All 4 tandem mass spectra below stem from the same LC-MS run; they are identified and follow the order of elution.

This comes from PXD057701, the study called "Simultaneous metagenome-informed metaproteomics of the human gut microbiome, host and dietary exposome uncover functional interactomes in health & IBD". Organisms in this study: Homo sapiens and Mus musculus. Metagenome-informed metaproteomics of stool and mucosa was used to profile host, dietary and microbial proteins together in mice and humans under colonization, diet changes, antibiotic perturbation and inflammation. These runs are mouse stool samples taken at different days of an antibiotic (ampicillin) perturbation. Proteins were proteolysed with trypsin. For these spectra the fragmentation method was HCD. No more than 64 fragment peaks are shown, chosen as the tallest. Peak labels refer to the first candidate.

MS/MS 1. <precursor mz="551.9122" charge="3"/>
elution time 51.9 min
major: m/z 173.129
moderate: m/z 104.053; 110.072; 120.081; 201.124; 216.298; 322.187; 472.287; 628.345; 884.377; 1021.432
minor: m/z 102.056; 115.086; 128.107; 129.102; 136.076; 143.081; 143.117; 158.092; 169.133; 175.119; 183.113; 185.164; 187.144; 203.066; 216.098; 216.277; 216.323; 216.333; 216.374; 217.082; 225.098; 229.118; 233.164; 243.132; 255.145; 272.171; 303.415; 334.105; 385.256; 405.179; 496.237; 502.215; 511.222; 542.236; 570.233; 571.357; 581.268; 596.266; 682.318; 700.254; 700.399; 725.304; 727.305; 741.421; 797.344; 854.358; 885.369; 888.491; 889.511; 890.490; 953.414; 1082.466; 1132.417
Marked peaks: {"104.053": "imm(M)", "110.072": "imm(H)", "120.081": "imm(F)", "158.092": "y1-NH3", "173.129": "a2", "175.119": "y1", "183.113": "b2-H2O", "201.124": "b2", "203.066": "internal SD", "217.082": "internal DT", "225.098": "internal HS", "322.187": "y2", "334.105": "internal SDM", "502.215": "y9-H2O 2+", "511.222": "y9 2+", "581.268": "y5", "682.318": "y6", "727.305": "y13 2+", "797.344": "y7", "884.377": "y8", "1021.432": "y9"}
Putative peptide: SLSDMVHSDTSGDFR
Estimated confidence: 0.99
Other contenders: none

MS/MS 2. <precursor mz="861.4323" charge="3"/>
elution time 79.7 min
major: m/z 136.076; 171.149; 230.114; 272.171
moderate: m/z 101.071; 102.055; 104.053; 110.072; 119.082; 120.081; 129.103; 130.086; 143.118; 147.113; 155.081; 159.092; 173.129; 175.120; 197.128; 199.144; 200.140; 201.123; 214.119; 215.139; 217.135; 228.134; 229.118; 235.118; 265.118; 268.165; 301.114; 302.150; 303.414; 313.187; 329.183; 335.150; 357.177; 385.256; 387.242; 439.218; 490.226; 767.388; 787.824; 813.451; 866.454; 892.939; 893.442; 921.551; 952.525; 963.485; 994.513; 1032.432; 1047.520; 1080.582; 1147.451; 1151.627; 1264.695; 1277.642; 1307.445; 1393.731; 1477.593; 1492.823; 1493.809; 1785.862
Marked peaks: {"101.071": "imm(Q)", "102.055": "imm(E)", "110.072": "imm(H)", "129.103": "y1-H2O", "130.086": "y1-NH3", "136.076": "imm(Y)", "147.113": "y1", "159.092": "imm(W)", "171.149": "a2", "199.144": "b2", "268.165": "internal AVP", "301.114": "internal NGE", "313.187": "b3", "329.183": "internal SLQ", "439.218": "y3", "767.388": "y6", "866.454": "y7", "892.939": "y14 2+", "893.442": "y14 2+ isotope", "994.513": "y8", "1277.642": "y10"}
Putative peptide: VVNGEEAVPHSWPWQVSLQYEK
Estimated confidence: 0.90
Other contenders: none

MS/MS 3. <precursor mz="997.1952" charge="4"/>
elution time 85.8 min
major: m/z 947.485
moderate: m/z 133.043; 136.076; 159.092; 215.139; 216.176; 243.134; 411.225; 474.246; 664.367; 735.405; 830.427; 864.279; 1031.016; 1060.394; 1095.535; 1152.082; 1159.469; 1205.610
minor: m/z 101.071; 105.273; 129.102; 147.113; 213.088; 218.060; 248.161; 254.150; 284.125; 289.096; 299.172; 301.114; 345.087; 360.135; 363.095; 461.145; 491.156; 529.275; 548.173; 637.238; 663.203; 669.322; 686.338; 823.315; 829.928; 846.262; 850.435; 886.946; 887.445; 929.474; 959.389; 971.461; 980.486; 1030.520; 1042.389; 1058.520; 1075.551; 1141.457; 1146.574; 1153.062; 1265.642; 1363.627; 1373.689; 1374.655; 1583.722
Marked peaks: {"101.071": "imm(Q)", "129.102": "y1-H2O", "133.043": "imm(C(cam))", "136.076": "imm(Y)", "147.113": "y1", "159.092": "imm(W)", "213.088": "internal PD", "215.139": "internal EL-CO", "218.060": "internal GC[Carbamidomethyl]", "243.134": "internal EL", "248.161": "y2", "254.150": "internal GPV", "284.125": "internal PDA", "289.096": "internal C[Carbamidomethyl]Q", "299.172": "internal LQG", "301.114": "internal QGD", "345.087": "b3-H2O", "360.135": "internal C[Carbamidomethyl]AQ", "363.095": "b3", "411.225": "y3", "461.145": "internal C[Carbamidomethyl]QGD", "474.246": "y9 2+", "491.156": "b4", "529.275": "y10-H2O 2+", "548.173": "b5", "663.203": "b6", "664.367": "y6", "735.405": "y7", "846.262": "b9-H2O", "850.435": "y8", "864.279": "b9", "929.474": "y9-H2O", "947.485": "y9", "1042.389": "b11-H2O", "1058.520": "y10-NH3", "1060.394": "b11", "1075.551": "y10", "1141.457": "b12-H2O", "1146.574": "y11", "1159.469": "b12", "1363.627": "y13", "1583.722": "y15"}
Putative peptide: DSC[Carbamidomethyl]QGDSGGPVVC[Carbamidomethyl]NGELQGIVSWGYGC[Carbamidomethyl]AQPDAPGVYTK
Estimated confidence: 0.90
Other contenders: none

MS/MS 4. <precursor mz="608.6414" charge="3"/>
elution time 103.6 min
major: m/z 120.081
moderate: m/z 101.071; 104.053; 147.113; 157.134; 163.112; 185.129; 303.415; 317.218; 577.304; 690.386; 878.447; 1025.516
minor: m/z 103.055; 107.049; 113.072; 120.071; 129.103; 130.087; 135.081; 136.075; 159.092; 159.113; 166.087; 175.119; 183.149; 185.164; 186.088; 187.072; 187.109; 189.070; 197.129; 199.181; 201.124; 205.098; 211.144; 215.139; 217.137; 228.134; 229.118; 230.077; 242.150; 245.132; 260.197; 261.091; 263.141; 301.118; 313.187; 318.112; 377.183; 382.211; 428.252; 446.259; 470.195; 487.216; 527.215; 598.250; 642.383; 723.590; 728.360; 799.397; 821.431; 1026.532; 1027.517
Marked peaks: {"101.071": "imm(Q)", "104.053": "imm(M)", "120.081": "imm(F)", "129.103": "y1-H2O", "130.087": "y1-NH3", "147.113": "y1", "157.134": "a2", "159.113": "y3 2+", "185.129": "b2", "186.088": "internal NA", "187.072": "internal EG", "187.109": "internal SV", "189.070": "internal GM", "205.098": "internal FG", "217.137": "internal ML-CO", "230.077": "internal DN", "242.150": "internal LQ", "245.132": "internal ML", "260.197": "y2", "261.091": "internal ME", "313.187": "b3", "317.218": "y3", "318.112": "internal MEG", "382.211": "b4-H2O", "428.252": "y4-H2O", "446.259": "y4", "577.304": "y5", "690.386": "y6", "728.360": "b7", "799.397": "b8", "821.431": "y7", "878.447": "y8", "1025.516": "y9"}
Putative peptide: ALQSVDNAFGMLMEGLK
Estimated confidence: 0.99
Other contenders: none